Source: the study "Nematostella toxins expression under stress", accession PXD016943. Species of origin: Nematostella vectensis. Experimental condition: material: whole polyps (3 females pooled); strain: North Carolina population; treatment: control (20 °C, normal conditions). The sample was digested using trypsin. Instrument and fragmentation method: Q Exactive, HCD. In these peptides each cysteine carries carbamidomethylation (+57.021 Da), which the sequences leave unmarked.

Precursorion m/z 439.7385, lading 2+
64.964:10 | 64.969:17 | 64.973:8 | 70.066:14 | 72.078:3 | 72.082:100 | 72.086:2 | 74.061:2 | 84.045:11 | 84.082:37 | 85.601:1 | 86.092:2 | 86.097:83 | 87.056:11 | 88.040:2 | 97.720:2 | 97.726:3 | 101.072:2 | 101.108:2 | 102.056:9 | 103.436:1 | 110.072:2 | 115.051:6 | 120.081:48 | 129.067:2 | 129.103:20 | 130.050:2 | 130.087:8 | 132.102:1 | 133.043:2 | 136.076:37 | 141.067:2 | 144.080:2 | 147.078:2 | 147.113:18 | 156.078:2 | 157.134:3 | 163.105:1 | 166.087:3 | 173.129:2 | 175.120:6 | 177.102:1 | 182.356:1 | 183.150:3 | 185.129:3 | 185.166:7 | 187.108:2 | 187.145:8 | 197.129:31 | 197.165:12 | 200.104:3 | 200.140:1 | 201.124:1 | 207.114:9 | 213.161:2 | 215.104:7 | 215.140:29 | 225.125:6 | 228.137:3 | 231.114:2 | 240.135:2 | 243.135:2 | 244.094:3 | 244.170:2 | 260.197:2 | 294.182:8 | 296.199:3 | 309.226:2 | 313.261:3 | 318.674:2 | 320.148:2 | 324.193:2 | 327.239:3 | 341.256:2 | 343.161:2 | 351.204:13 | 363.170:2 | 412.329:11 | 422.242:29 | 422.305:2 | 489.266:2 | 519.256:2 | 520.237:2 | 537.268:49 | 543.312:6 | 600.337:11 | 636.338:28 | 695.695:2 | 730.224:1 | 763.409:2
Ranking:
#1 ELVDAGFK, probability 99%
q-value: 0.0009
From protein: Saccharopine dehydrogenase [NAD(+), L-lysine-forming] (NEMVEDRAFT_v1g165768, A7S2W5)
Location: 27-34
Taxon: Nematostella vectensis
Measured neutral mass: 877.462 Da
Ion assignments:
imm(V) 72.082
imm(E-H2O) 84.045
imm(K-NH3) 84.082
imm(L/I) 86.097
imm(D) 88.040
int AG-CO 101.072
imm(K) 101.108
a1 102.056
imm(F) 120.081
int AG 129.067
y1-H2O 129.103
y1-NH3 130.087
y1 147.113
int LV-CO 185.166
int VD-CO 187.108
int LV 213.161
int VD 215.104
a2 215.140
b2-H2O 225.125
b2 243.135
int DAG 244.094
y2 294.182
y6²⁺ 318.674
b3-H2O 324.193
int VDAG 343.161
y3 351.204
y4 422.242
y5-H2O 519.256
y5-NH3 520.237
y5 537.268
y6 636.338